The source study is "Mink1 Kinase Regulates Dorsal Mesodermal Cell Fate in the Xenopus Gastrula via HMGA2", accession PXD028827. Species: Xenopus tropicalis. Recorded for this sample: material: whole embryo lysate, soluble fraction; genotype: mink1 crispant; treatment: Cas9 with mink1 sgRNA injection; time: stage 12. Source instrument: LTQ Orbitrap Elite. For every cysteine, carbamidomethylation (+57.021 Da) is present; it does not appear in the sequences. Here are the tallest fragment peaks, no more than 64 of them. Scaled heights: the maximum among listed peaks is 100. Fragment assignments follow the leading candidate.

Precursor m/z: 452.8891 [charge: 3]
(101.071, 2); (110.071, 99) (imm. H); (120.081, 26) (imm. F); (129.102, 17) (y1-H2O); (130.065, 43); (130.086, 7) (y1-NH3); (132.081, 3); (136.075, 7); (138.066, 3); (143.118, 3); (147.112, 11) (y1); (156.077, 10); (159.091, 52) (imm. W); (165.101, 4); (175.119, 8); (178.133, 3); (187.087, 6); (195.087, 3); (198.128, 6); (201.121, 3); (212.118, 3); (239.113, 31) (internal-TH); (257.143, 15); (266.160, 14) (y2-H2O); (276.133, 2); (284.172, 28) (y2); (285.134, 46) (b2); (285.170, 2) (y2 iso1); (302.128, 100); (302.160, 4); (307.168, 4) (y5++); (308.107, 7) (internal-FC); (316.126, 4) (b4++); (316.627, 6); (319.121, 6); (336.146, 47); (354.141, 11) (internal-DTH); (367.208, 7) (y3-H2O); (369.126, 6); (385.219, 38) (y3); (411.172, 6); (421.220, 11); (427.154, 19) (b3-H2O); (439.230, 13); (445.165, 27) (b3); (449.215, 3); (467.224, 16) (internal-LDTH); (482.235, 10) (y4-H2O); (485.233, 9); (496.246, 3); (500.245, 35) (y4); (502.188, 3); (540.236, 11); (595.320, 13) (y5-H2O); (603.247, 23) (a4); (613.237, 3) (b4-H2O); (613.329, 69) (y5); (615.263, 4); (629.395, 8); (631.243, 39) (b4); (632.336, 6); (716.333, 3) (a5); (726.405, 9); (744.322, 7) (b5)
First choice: HFCWILDTHK (near certain, 99%)
PTMs: only the fixed ones | Chemical formula: C63H89N17O15S | Monoisotopic mass: 1355.6445 Da | Order not fixed by the main ion series: H1-F2